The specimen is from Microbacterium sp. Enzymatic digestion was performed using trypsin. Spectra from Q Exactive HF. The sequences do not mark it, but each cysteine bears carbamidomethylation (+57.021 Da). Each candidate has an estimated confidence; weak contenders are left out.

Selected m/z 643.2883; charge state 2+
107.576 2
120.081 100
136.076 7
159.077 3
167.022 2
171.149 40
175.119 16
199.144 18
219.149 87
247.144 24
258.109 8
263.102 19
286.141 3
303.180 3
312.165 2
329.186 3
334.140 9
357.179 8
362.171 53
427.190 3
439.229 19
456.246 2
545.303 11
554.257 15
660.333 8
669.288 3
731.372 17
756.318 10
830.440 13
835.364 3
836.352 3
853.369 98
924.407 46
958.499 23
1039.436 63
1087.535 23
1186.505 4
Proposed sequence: VFDAPSDDYTR
ID confidence: 0.99
Alternatives: n/a
Modified residues: none; Theoretical neutral mass: 1284.5622 Da; Bond coverage: 9 of 10; Source protein: ABC transporter ATP-binding protein (MLI01_02770, A0A4Y4B3W7); Order taken from the database: Y9-T10
Assigned peaks:
- 175.119: y(1)
- 439.229: y(3)
- 554.257: y(4)
- 669.288: y(5)
- 756.318: y(6)
- 853.369: y(7)
- 427.190: y(7)++
- 924.407: y(8)
- 1039.436: y(9)
- 1186.505: y(10)
- 247.144: b(2)
- 362.171: b(3)
- 835.364: y(7)-H2O
- 836.352: y(7)-NH3
- 219.149: a(2)
- 263.102: FD internal
- 334.140: FDA internal
- 120.081: immonium F
- 136.076: immonium Y